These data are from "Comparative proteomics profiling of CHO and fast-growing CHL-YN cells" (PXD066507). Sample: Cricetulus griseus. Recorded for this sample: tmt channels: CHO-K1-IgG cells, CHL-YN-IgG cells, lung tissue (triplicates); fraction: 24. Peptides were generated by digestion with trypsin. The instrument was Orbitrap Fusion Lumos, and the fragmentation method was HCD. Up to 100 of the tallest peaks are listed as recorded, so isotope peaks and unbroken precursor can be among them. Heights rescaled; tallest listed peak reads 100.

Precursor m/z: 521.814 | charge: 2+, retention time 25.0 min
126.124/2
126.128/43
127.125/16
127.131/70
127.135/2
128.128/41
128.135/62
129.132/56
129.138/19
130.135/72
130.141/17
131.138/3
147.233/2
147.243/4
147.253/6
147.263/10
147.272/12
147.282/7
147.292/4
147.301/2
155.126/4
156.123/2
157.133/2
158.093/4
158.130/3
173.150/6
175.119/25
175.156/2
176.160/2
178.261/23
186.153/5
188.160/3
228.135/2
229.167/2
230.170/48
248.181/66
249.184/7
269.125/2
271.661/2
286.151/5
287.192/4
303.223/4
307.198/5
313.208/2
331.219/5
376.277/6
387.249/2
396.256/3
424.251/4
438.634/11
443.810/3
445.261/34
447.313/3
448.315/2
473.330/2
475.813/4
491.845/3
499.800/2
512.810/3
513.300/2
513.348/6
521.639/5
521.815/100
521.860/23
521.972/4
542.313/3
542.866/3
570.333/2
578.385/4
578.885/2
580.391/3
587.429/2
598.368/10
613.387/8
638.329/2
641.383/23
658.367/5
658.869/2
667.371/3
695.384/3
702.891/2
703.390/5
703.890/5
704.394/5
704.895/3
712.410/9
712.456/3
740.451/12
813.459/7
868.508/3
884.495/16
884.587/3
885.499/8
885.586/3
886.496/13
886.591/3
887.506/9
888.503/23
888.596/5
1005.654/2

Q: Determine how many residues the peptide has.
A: The peptide has 7 residues.

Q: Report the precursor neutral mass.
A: Take the m/z, subtract 1.00728, multiply what remains by 2, and you get 1041.613 Da.

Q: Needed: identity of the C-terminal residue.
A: Arginine, written R.

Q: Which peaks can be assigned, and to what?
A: 126.124 (reporter) | 126.128 (reporter) | 127.125 (reporter) | 127.131 (reporter) | 127.135 (reporter) | 128.128 (reporter) | 128.135 (reporter) | 129.132 (reporter) | 129.138 (reporter) | 130.135 (reporter) | 130.141 (reporter) | 131.138 (reporter) | 158.093 (y1-NH3) | 175.119 (y1) | 230.170 (tag ion) | 286.151 (y2-NH3) | 303.223 (a1) | 331.219 (b1) | 445.261 (b2) | 512.810 (precursor-H2O²⁺) | 513.300 (precursor-NH3²⁺) | 521.815 (precursor²⁺) | 542.313 (b3) | 598.368 (y5) | 613.387 (a4) | 641.383 (b4) | 695.384 (y6-NH3) | 712.410 (y6) | 712.456 (a5) | 740.451 (b5) | 868.508 (b6)

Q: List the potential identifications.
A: [+229.1629]-TNPVVQR
ID confidence: near certain
Other candidates: none close

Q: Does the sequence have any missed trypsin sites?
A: No site was missed.

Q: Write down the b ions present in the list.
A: b1, b2, b3, b4, b5 and b6.

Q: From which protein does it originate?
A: MICAL-like protein 2 isoform X6 (Micall2, A0A9J7G017), residues 157 to 163 (not unique: other genes encoding it, 2).